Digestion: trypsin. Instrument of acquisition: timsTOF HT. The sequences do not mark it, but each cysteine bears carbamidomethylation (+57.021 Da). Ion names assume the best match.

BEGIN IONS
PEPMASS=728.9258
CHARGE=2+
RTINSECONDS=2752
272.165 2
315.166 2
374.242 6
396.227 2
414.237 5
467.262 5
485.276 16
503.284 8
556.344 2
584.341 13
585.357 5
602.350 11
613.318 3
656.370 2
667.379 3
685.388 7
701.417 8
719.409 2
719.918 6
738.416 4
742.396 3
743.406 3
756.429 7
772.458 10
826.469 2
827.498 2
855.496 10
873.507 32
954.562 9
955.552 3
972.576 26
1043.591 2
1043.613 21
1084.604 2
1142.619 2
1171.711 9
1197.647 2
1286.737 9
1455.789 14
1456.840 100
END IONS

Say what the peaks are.
374.242 y3, 503.284 y4, 602.350 y5, 701.417 y6, 772.458 y7, 873.507 y8, 972.576 y9, 1043.613 y10, 1171.711 y11, 1286.737 y12, 414.237 b4, 485.276 b5, 584.341 b6, 685.388 b7, 756.429 b8, 855.496 b9, 954.562 b10, 1197.647 b12, 955.552 y9-NH3, 396.227 b4-H2O, 467.262 b5-H2O, 667.379 b7-H2O, 738.416 b8-H2O, 556.344 a6, 827.498 a9, 719.918 parent-H2O^2+, 1456.840 parent, 315.166 internal-DKA

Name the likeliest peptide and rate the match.
GIDKAVTAVVENLK
Probability: 99%

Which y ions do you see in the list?
y3, y4, y5, y6, y7, y8, y9, y10, y11 and y12.

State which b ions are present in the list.
b4, b5, b6, b7, b8, b9, b10 and b12.

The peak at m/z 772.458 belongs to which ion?
m/z 772.458 is y7: the last 7 residues (AVVENLK), charge 1+.

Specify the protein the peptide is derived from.
Chaperonin GroEL (groL, A0A3M7L5K1), residues 118 to 131.